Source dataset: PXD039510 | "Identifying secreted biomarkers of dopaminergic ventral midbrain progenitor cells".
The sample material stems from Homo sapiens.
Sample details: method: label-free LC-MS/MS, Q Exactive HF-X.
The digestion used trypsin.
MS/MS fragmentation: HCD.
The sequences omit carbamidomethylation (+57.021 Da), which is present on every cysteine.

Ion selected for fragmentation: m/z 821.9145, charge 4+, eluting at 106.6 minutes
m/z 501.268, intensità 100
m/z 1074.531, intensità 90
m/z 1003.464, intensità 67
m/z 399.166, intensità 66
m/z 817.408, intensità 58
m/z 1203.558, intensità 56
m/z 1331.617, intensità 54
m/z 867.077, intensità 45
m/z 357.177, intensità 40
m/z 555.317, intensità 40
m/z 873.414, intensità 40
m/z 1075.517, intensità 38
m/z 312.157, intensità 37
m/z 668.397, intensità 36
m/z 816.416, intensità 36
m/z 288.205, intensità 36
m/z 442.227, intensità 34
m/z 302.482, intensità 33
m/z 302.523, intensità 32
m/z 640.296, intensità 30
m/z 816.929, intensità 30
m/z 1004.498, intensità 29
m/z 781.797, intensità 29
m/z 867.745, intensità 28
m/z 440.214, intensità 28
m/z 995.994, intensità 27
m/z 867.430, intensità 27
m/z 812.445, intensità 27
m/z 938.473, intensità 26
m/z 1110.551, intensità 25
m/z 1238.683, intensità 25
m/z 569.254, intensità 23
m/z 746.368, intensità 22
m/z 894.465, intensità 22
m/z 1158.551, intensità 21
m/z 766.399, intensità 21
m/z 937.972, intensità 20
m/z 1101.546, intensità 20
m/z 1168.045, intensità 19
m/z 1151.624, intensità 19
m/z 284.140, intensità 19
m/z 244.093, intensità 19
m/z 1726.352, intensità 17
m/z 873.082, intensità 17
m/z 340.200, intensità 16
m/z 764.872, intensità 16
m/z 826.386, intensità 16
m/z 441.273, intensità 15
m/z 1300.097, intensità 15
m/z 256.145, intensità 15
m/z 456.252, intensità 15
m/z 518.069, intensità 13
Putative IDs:
- VVQDLIPWDAGTDSGVTYESPNKPTIPQEK | 0.90
Chemical formula: C146H226N36O50
Theoretical neutral mass: 3283.6249 Da
Precursor error: +1.2 ppm
Bonds covered: 11 of 29
From protein: Spondin-1 (SPON1, Q9HCB6)
Taxon: Homo sapiens
Neutral mass: 3283.629 Da
Residues the ladder does not order: V1-D4, P7-A10, G11-D13, G15-V16, T17-E19, P21-K23, P24-I26, P27-K30
Assigned peaks: internal DAG (244.093) | internal PNK (340.200) | internal QDL (357.177) | internal PWD (399.166) | b4 (442.227) | y4 (501.268) | b5 (555.317) | b6 (668.397) | y7 (812.445) | y14^2 (816.416) | precursor-H2O^4 (817.408) | y24^3 (873.082) | y24^3 M+1 (873.414) | y16^2 (894.465) | y17^2 (937.972) | y17^2 M+1 (938.473) | y20^2 (1074.531) | y21-NH3^2 (1101.546) | y10 (1151.624) | y22-H2O^2 (1158.551) | y11 (1238.683) | y24-H2O^2 (1300.097)